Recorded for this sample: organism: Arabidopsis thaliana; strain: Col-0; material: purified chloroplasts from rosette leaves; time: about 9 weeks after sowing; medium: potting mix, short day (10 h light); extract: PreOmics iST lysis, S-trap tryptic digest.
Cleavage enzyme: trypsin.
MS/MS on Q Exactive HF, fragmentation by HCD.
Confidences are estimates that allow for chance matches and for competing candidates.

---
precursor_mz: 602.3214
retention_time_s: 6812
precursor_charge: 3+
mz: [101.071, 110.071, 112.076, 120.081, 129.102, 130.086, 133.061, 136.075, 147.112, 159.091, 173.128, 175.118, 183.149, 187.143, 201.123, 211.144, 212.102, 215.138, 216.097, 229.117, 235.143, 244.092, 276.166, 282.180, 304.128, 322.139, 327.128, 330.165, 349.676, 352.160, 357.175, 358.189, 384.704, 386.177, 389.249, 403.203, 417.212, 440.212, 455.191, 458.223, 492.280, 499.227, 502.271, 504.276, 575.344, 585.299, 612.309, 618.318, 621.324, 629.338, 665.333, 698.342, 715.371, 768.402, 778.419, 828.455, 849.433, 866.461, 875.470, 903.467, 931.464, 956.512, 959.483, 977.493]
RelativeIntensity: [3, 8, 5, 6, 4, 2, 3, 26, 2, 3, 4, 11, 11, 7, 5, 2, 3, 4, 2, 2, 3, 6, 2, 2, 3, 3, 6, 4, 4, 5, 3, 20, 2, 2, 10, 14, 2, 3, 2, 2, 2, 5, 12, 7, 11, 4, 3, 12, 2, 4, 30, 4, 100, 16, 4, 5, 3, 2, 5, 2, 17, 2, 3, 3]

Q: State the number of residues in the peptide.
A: 16 residues in total.

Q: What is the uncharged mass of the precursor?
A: By the relation M = (m/z − 1.00728) × 3, M is 1803.942 Da.

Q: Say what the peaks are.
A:
175.12 y1+
276.17 y2+
389.25 y3+
504.28 y4+
618.32 y5+
715.37 y6+
358.19 y6++
828.46 y7+
956.51 y8+
201.12 b2+
621.32 b6+
849.43 b8+
977.49 b9+
698.34 y6-NH3+
349.68 y6-NH3++
282.18 b3-H2O+
959.48 b9-H2O+
173.13 a2+
183.15 int IP-CO
187.14 int TL-CO
211.14 int IP
212.10 int PN
215.14 int TL
216.10 int DQ-CO
229.12 int LD
244.09 int DQ
304.13 int GYT-H2O
322.14 int GYT
327.13 int PND
330.17 int TLD
357.18 int LDQ
440.21 int IPND
458.22 int TLDQ
101.07 immonium Q
136.08 immonium Y

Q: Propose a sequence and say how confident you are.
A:
1) LSVGYTLDQIPNDITR, probability 99%

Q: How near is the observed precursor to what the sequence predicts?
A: The m/z calculates to 602.3195, so the error is +3.2 ppm.

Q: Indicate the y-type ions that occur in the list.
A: y1, y2, y3, y4, y5, y6, y7 and y8.